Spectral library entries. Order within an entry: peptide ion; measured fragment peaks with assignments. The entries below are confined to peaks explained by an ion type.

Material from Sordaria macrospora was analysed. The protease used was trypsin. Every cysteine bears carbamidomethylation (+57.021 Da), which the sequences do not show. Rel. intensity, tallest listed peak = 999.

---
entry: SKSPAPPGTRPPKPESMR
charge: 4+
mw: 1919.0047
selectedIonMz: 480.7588
mass: [141.102, 157.097, 169.097, 175.119, 185.092, 198.123, 199.108, 216.134, 256.129, 285.156, 303.166, 310.146, 393.190, 453.244, 471.255, 522.235, 619.285, 729.365, 941.482, 1255.657, 1335.688, 1352.710, 1431.752, 1449.762, 1520.797]
int: [33, 32, 27, 20, 53, 28, 13, 109, 33, 23, 42, 25, 22, 17, 33, 12, 41, 11, 35, 70, 47, 812, 41, 999, 111]
ion: ["internal PA-CO", "internal SP-CO", "internal PA", "y(1)", "internal SP", "b(2)-H2O", "b(2)-NH3", "b(2)", "internal SPA", "b(3)-H2O", "b(3)", "y(5)++", "y(3)", "b(5)-H2O", "b(5)", "y(4)", "y(5)", "y(6)-H2O", "y(8)", "y(11)", "y(12)-NH3", "y(12)", "y(13)-H2O", "y(13)", "y(14)"]
Estimated probability: 99%

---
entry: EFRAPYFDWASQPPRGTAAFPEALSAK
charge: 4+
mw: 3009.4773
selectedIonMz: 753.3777
mass: [216.098, 218.150, 227.103, 263.103, 274.118, 298.139, 302.113, 305.182, 418.265, 433.221, 486.246, 489.304, 504.256, 523.217, 618.349, 651.351, 715.398, 736.376, 746.366, 748.394, 764.371, 862.470, 893.431, 911.441, 1008.460, 1026.469, 1184.551, 1212.540, 1283.586, 1415.767, 1512.821, 1623.852, 1640.875, 1710.884, 1727.906, 1798.945, 1985.027, 2077.968, 2100.050, 2131.996]
int: [45, 56, 61, 67, 54, 87, 53, 163, 62, 56, 89, 120, 67, 46, 39, 71, 626, 112, 193, 50, 260, 73, 38, 148, 160, 987, 64, 199, 138, 38, 999, 87, 118, 72, 871, 660, 329, 44, 260, 106]
ion: ["internal SQ", "y(2)", "internal PE", "internal FD", "internal DW-CO", "internal PEA", "internal DW", "y(3)", "y(4)", "b(3)", "b(4)-H2O", "y(5)", "b(4)", "internal PYFD", "y(6)", "y(13)-NH3++", "y(7)", "a(6)", "b(6)-H2O", "y(15)-NH3++", "b(6)", "y(8)", "b(7)-H2O", "b(7)", "b(8)-H2O", "b(8)", "a(9)", "b(9)", "b(10)", "y(14)", "y(15)", "y(16)-NH3", "y(16)", "y(17)-NH3", "y(17)", "y(18)", "y(19)", "b(18)", "y(20)", "b(19)-NH3"]
Estimated probability: 99%